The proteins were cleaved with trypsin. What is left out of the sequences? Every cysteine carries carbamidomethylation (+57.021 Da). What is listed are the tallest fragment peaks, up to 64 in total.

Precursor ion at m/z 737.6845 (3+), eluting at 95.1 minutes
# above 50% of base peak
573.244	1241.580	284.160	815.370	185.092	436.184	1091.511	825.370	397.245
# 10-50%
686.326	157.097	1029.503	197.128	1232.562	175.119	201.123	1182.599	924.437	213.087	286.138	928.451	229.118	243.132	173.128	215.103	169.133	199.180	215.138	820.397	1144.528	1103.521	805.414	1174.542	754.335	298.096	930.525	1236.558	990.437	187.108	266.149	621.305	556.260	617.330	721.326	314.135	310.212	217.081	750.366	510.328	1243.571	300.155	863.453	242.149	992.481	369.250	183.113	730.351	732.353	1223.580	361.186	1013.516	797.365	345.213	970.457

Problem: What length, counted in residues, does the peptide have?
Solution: The peptide is 19 residues long.

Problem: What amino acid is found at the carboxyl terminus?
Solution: K, that is, lysine.

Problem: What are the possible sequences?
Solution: SPVLIEGCNPDTIEIHCEK (0.99)

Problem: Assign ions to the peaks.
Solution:
a2 157.097
internal-PV-CO 169.133
b2 185.092
internal-PV 197.128
internal-PD 213.087
internal-TI 215.138
internal-DT 217.081
internal-IE 243.132
b3-H2O 266.149
b3 284.160
internal-HC 298.096
internal-IEG 300.155
internal-PVL 310.212
internal-PDT 314.135
a4 369.250
b4 397.245
y3 436.184
b5 510.328
internal-PDTIE 556.260
y4 573.244
y5 686.326
y6-H2O 797.365
y6 815.370
y7 928.451
b9 970.457
y8 1029.503
y9 1144.528
y10-H2O 1223.580
y10 1241.580

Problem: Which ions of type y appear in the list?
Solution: y3, y4, y5, y6, y7, y8, y9 and y10.

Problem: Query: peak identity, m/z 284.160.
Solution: The ion observed at m/z 284.160 is b3. It represents the first 3 residues (SPV), charge 1+.